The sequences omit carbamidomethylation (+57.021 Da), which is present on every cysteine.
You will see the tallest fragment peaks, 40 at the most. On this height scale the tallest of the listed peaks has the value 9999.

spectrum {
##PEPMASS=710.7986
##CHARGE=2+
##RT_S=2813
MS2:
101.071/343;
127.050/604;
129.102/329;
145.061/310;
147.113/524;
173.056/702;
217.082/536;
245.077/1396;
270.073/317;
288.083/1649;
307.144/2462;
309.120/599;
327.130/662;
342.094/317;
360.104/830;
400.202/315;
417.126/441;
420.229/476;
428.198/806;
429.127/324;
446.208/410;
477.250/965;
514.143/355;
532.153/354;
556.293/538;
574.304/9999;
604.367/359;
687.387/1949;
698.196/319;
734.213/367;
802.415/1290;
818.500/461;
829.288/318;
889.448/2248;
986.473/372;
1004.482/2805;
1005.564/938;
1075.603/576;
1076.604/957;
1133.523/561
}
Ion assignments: {"y(1) +K": 147.11, "y(2) +C": 307.14, "y(3) +L": 420.23, "y(4) +G": 477.25, "y(5) +P": 574.30, "y(6) +L": 687.39, "y(7) +D": 802.42, "y(8) +S": 889.45, "y(9) +D": 1004.48, "y(10) +E": 1133.52, "b(2) +GD": 173.06, "b(3) +D": 288.08, "b(4) +E": 417.13, "b(5) +D": 532.15, "b(7) +SD": 734.21, "y(1)-H2O": 129.10, "b(3)-H2O": 270.07, "b(5)-H2O": 514.14, "b(8)-H2O": 829.29, "a(2)": 145.06, "int. DE-CO": 217.08, "int. DE": 245.08, "int. DDE-H2O": 342.09, "int. DDE": 360.10, "int. PGLC": 428.20}
Interpretation: GDDEDSDLPGLCK
Certainty: almost certain, 99%
Elemental formula: C56H89N15O26S
Mass error: +0.2 ppm
Cleavages seen: 11 of 12
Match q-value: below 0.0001
From protein: ARC6 IMS domain-containing protein (KIW84_060142, A0A9D4W021)
Position in protein: 453-465
Protein's organism: Pisum sativum
Observed mass: 1419.583 Da

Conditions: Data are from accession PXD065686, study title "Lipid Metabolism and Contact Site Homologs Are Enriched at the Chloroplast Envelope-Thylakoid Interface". Biological source: Lathyrus oleraceus. Proteolytic enzyme: trypsin. Acquisition instrument: Orbitrap Eclipse.